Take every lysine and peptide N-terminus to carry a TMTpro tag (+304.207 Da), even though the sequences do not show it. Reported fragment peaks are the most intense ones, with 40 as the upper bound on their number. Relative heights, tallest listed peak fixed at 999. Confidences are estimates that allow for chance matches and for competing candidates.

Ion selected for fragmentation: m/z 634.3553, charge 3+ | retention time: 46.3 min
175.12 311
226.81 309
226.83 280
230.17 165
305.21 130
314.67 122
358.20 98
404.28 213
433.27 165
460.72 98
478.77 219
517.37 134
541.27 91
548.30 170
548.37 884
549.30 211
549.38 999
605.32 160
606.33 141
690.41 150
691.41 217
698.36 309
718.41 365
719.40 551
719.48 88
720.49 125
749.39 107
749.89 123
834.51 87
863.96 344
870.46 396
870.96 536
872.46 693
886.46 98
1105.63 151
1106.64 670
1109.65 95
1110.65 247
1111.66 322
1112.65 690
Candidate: VINQGEGAIPARTDR (confidence 0.90)
Molecular formula: C74[13C]7H138N24[15N]2O26; Bond coverage: 5 of 14
Peaks accounted for: 175.12 y1 | 305.21 intact tag | 358.20 y6 2+ | 404.28 b1 | 478.77 y9 2+ | 517.37 b2 | 698.36 y6-NH3 | 749.39 y14 2+ | 749.89 y14 2+ isotope

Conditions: Cleavage enzyme: trypsin. Instrument | Orbitrap Fusion Lumos.